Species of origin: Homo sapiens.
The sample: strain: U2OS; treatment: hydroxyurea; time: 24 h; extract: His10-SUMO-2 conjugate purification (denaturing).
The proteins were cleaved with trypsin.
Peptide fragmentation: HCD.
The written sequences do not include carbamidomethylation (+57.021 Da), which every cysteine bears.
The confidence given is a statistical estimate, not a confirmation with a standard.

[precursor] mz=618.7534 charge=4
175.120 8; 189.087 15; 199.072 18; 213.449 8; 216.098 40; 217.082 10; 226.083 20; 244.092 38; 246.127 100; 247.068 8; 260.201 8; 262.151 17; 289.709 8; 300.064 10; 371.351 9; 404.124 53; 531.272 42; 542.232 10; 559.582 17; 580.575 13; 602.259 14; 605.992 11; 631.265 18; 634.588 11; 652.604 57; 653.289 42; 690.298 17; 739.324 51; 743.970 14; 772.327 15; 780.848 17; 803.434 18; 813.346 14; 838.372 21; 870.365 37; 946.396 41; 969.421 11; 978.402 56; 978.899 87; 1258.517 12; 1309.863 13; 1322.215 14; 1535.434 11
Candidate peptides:
* NECISEDM[+15.9949]GDEDKEERQESR, strong, 90%
Modified residues: oxidation on M8
Molecular formula: C93H150N30O45S2
Explained intensity: 60%
Backbone bonds with an ion: 9 of 19
Protein match: BRCA1-A complex subunit RAP80 (UIMC1, Q96RL1)
Position in protein: 346-365
Measured neutral mass: 2470.984 Da
Peak identities:
- 175.120: y1
- 189.087: SE-CO internal
- 199.072: SE-H2O internal
- 216.098: a2
- 217.082: SE internal
- 226.083: b2-H2O
- 244.092: b2
- 262.151: y2
- 404.124: b3
- 531.272: y8²⁺
- 542.232: y13³⁺
- 580.575: y14³⁺
- 652.604: y16³⁺
- 690.298: y17³⁺
- 739.324: y12²⁺
- 870.365: y14²⁺
- 946.396: y16-CH4SO²⁺
- 978.402: y16²⁺
- 978.899: y16²⁺ 13C